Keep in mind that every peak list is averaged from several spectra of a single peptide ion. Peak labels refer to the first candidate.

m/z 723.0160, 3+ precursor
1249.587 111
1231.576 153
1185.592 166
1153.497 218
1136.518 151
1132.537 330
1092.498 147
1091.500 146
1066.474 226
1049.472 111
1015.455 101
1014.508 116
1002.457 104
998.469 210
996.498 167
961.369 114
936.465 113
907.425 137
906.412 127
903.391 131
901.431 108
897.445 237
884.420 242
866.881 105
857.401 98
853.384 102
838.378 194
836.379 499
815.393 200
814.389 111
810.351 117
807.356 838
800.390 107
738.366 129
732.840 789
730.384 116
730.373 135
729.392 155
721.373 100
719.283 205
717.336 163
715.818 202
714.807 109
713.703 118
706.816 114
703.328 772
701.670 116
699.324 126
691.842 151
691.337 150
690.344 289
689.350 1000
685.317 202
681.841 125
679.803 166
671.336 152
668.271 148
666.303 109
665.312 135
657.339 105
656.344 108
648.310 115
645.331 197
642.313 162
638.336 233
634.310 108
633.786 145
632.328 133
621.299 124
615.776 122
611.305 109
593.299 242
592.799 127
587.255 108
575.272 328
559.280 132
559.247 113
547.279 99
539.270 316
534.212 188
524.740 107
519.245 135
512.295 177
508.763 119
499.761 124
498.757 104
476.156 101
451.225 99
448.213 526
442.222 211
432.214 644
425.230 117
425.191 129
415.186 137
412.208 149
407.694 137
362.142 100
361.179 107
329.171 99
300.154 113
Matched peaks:
| m/z | ion |
|---|---|
| 432.214 | y3 |
| 632.328 | y5 |
| 689.350 | y6 |
| 836.379 | y7 |
| 1066.474 | y9 |
| 1153.497 | y10 |
| 633.786 | y11++ |
| 732.840 | y13++ |
| 412.208 | b5 |
| 575.272 | b6 |
| 703.328 | b7 |
| 800.390 | b8 |
| 901.431 | b9 |
| 1014.508 | b10 |
| 415.186 | y3-NH3 |
| 671.336 | y6-H2O |
| 1002.457 | y9-CH4SO |
| 524.740 | y9-H2O++ |
| 685.317 | b7-H2O |
| 996.498 | b10-H2O |
| 547.279 | a6 |
| 701.670 | precursor-CH4SO+++ |
| 717.336 | precursor-NH3+++ |
| 329.171 | internal SLQ |
| 448.213 | internal VGYQ |
| 690.344 | y6 13C |
| 691.337 | y6 13C2 |
Likeliest peptide: PSAVGYQPTLSTEM[Oxidation]GSLQER (0.99)
Chemical formula: C91H147N25O34S | Calculated monoisotopic mass: 2166.0263 Da | Explained intensity: 40% | Residues whose order the peaks leave open: P1-G5, T12-E13, S16-L17, Q18-R20

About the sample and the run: This one is from Zea mays. The data were collected using CID fragmentation.